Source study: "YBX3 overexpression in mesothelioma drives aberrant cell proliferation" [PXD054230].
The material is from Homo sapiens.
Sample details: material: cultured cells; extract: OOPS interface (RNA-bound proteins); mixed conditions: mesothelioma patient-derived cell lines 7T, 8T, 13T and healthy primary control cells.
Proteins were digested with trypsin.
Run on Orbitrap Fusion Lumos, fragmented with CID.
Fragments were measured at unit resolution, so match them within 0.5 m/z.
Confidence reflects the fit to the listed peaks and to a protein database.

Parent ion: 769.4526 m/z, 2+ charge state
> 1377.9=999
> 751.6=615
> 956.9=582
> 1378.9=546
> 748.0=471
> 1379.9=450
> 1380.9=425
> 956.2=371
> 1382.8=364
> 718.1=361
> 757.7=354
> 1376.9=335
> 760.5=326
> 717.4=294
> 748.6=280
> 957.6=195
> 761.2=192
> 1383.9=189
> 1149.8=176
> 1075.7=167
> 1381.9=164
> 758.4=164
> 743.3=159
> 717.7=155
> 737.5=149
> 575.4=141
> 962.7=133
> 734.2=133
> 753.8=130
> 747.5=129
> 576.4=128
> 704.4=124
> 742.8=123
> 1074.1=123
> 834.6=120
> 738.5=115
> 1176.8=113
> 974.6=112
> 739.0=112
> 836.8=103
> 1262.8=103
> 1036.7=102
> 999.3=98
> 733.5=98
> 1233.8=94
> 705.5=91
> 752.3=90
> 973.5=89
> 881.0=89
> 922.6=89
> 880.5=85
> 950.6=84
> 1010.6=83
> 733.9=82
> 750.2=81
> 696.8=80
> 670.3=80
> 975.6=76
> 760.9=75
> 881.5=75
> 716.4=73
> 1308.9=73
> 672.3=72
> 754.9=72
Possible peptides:
- [+304.2071]-GTLQAFNILTR 0.90
Modifications: a TMTpro tag on the N-terminus; Molecular formula: C63[13C]7H117N17[15N]2O19; Calculated monoisotopic mass: 1536.8949 Da; Precursor error: -2.7 ppm; Intensity explained: 12%; Bond coverage: 8 of 10; Organism: Homo sapiens; Order not shown by the fragments: A5-F6, T10-R11
Marked peaks:
ion	m/z
b4	704.4
precursor-H2O(2+)	760.5
y7	834.6
b6	922.6
y8	962.7
b7	1036.7
y9	1075.7
b8	1149.8
y10	1176.8
b9	1262.8